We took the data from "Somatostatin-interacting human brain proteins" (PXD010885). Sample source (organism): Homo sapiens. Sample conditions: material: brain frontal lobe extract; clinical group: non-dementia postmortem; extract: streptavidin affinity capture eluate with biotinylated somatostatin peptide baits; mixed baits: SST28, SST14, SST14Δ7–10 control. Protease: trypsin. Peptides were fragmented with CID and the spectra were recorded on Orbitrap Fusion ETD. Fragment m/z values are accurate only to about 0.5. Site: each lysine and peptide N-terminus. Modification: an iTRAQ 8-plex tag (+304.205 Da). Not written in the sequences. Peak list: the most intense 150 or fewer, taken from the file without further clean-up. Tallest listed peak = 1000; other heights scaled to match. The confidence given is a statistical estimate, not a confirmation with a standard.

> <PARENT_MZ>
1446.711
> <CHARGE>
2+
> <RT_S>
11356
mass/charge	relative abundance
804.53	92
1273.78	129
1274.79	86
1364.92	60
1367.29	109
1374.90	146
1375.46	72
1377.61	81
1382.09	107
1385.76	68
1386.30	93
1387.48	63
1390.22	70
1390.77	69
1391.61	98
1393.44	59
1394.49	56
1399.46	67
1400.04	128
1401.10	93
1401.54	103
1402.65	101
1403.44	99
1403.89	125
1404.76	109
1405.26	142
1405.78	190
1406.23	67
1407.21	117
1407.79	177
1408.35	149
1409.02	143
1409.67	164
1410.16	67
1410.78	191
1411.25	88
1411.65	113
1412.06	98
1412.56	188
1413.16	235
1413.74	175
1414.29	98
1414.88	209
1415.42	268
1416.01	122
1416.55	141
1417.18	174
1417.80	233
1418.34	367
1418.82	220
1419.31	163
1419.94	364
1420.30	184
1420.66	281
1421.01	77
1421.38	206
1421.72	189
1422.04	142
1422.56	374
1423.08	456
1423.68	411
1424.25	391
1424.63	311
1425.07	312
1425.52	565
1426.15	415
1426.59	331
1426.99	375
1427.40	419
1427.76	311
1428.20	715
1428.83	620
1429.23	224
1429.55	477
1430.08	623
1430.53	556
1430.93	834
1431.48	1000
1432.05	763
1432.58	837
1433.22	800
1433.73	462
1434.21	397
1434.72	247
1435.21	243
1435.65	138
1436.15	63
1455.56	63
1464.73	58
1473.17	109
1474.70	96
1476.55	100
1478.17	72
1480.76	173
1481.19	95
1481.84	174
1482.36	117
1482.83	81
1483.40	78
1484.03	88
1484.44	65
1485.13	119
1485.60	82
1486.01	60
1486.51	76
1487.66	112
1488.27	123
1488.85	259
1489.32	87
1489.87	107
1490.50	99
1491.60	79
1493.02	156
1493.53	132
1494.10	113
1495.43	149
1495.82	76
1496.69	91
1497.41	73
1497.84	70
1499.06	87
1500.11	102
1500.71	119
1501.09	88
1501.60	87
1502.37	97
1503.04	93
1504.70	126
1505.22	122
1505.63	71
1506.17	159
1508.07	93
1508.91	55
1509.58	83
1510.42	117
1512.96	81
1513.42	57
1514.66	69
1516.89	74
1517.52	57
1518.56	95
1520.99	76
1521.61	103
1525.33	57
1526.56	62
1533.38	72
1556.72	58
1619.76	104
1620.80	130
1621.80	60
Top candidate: GVDLDQLLDMSYEQLMQLYSAR
Reliability: outside chance, 25%
Assignments: b5 at 804.53; b9 at 1273.78; b9+i at 1274.79; y11 at 1401.54; y11+i at 1402.65; b11-NH3 at 1474.70; y12 at 1488.85; y13 at 1619.76; y13+i at 1620.80